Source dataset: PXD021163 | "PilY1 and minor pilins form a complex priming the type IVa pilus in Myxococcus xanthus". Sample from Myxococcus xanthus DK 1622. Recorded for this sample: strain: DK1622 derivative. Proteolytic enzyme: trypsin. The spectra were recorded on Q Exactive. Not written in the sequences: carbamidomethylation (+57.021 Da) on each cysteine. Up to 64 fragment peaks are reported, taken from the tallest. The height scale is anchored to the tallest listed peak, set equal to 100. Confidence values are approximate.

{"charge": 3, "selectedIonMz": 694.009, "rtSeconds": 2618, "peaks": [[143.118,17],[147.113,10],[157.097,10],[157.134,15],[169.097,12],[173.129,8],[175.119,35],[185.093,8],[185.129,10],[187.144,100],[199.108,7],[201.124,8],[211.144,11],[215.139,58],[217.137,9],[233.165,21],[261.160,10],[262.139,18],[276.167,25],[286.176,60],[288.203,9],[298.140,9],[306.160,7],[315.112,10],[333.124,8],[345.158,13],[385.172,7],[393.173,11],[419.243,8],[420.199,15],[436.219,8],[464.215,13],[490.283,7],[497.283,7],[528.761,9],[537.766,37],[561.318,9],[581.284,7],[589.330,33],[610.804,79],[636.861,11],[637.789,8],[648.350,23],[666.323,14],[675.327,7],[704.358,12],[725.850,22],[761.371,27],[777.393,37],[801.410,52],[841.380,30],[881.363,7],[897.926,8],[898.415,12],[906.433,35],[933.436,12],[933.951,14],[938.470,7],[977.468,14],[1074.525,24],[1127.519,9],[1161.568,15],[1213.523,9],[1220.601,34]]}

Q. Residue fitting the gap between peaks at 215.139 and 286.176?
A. The separation is 71.037, consistent with alanine (A) at residue mass 71.037.

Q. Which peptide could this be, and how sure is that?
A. TIALCATEPGGAHPN(deam)AIETR, 99%

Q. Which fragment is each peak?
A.
m/z 175.12: y1 +R
m/z 276.17: y2 +T
m/z 589.33: y5 +AIE
m/z 704.36: y6 +N(deam)
m/z 801.41: y7 +P
m/z 938.47: y8 +H
m/z 1220.60: y12
m/z 610.80: y12++
m/z 675.33: y13++ +E
m/z 725.85: y14++ +T
m/z 761.37: y15++ +A
m/z 841.38: y16++ +C
m/z 897.93: y17++ +L
m/z 933.44: y18++ +A
m/z 215.14: b2 +TI
m/z 286.18: b3 +A
m/z 666.32: y13-H2O++
m/z 187.14: a2
m/z 157.13: int. IA-CO
m/z 185.13: int. IA
m/z 315.11: int. CAT-H2O
m/z 333.12: int. CAT
m/z 345.16: int. ALC
m/z 385.17: int. TEPG
m/z 420.20: int. PGGAH